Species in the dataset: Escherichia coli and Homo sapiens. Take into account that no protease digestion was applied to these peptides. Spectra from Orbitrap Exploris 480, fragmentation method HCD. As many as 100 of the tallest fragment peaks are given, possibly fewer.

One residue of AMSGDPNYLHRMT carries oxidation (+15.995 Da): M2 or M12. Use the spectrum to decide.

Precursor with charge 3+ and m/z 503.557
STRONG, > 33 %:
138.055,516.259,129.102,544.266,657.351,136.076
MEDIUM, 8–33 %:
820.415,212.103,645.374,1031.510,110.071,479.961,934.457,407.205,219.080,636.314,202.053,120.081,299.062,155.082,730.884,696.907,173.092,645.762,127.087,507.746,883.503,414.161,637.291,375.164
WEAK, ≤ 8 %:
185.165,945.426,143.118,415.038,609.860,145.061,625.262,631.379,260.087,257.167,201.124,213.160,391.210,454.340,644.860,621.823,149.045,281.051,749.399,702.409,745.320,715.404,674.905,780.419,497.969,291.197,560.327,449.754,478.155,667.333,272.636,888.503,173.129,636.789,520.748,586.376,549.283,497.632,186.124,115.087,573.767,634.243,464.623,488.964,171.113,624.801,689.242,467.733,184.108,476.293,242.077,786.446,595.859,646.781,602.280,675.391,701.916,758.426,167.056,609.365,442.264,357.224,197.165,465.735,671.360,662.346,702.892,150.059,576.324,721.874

Evidence: y8++ at 516.259, y4 at 544.266 and y5 at 657.351. Fits M2. Does not fit M12. The modification resides on M2; written in full, AM[Oxidation]SGDPNYLHRMT.

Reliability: almost certain, 99%
Assigned peaks:
407.205,y3
544.266,y4
272.636,y4++
657.351,y5
820.415,y6
934.457,y7
467.733,y7++
1031.510,y8
516.259,y8++
573.767,y9++
602.280,y10++
219.080,b2
507.746,y8-NH3++
636.789,y11-H2O++
637.291,y11-NH3++
155.082,b2-CH4SO
414.161,b5-CH4SO
625.262,b7-CH4SO
242.077,internal SGD-H2O
260.087,internal SGD
375.164,internal PNY
110.071,immonium H
136.076,immonium Y